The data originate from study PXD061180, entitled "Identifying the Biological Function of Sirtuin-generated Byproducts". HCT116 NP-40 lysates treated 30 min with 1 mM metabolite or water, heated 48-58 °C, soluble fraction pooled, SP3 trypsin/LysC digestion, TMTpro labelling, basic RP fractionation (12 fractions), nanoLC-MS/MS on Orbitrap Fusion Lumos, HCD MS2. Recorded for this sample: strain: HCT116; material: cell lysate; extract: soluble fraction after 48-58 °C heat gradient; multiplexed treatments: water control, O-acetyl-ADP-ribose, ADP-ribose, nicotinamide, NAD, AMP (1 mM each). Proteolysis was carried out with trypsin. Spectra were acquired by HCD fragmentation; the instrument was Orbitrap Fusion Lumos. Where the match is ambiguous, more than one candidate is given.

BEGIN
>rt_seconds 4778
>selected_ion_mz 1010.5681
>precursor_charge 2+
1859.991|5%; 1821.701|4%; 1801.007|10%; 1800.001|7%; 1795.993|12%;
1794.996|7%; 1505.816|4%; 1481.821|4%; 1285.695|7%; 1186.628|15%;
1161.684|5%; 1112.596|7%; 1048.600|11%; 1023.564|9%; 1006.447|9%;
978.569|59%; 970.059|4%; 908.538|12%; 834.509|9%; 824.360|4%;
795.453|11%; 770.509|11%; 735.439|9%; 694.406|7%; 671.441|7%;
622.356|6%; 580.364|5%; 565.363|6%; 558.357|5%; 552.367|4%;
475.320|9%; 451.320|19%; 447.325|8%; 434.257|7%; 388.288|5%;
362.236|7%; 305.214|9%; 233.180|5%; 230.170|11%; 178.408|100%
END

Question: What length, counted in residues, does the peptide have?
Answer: The peptide is 12 residues long.

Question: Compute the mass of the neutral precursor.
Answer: (m/z − 1.00728) × 2 = 2019.122 Da.

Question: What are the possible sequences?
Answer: [+304.2071]-GIM[+15.9949]LVYDITNEK[+304.2071]
Reliability: confident

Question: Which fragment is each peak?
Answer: {"y1": 451.320, "y2": 580.364, "y3": 694.406, "y4": 795.453, "y5": 908.538, "y6": 1023.564, "y7": 1186.628, "y8": 1285.695, "b1": 362.236, "b2": 475.320, "b3": 622.356, "b4": 735.439, "b5": 834.509, "b7": 1112.596, "y10-CH4SO": 1481.821, "b3-CH4SO": 558.357, "b4-CH4SO": 671.441, "b5-CH4SO": 770.509, "b7-CH4SO": 1048.600, "b8-CH4SO": 1161.684, "b11-CH4SO": 1505.816, "a2": 447.325, "precursor-CH4SO^2": 978.569, "whole tag": 305.214}

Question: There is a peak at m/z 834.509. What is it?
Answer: The m/z 834.509 peak is b5, meaning the first 5 residues (GIMLV), charge 1+.

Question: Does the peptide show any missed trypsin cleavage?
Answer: No.

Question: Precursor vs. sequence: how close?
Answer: Theoretical m/z = 1010.5677, thus error = +0.4 ppm.